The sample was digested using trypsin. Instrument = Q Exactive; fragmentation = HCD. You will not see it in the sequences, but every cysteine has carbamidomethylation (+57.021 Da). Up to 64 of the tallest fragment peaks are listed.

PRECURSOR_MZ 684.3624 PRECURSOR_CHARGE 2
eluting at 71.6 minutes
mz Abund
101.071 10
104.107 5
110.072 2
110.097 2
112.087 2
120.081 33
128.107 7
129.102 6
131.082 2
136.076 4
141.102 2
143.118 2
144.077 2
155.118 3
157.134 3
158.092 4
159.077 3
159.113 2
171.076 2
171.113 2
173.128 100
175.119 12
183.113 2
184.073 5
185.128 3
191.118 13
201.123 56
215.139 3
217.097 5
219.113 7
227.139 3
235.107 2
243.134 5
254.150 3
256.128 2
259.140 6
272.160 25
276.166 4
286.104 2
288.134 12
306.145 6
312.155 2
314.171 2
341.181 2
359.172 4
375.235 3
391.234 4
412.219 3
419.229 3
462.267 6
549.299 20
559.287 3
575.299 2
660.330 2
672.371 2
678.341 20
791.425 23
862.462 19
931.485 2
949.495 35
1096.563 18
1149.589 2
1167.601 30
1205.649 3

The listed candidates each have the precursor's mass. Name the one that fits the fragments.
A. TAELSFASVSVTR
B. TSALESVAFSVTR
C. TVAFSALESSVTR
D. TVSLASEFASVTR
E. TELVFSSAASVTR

The answer is C.

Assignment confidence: 0.99
Fragment assignments:
175.119	y1
276.166	y2
375.235	y3
462.267	y4
549.299	y5
678.341	y6
791.425	y7
862.462	y8
949.495	y9
1096.563	y10
1167.601	y11
201.123	b2
272.160	b3
419.229	b4
158.092	y1-NH3
259.140	y2-NH3
660.330	y6-H2O
931.485	y9-H2O
1149.589	y11-H2O
575.299	y11-H2O^2+
183.113	b2-H2O
254.150	b3-H2O
559.287	b6-H2O
672.371	b7-H2O
173.128	a2
391.234	a4
131.082	internal-SA-CO
143.118	internal-VA-CO
157.134	internal-AL-CO
159.077	internal-SA
171.113	internal-VA
185.128	internal-AL
191.118	internal-AF-CO
215.139	internal-LE-CO
217.097	internal-FS-H2O
219.113	internal-AF
235.107	internal-FS
243.134	internal-LE
288.134	internal-AFS-H2O
306.145	internal-AFS
314.171	internal-ALE
112.087	immonium R-NH3
120.081	immonium F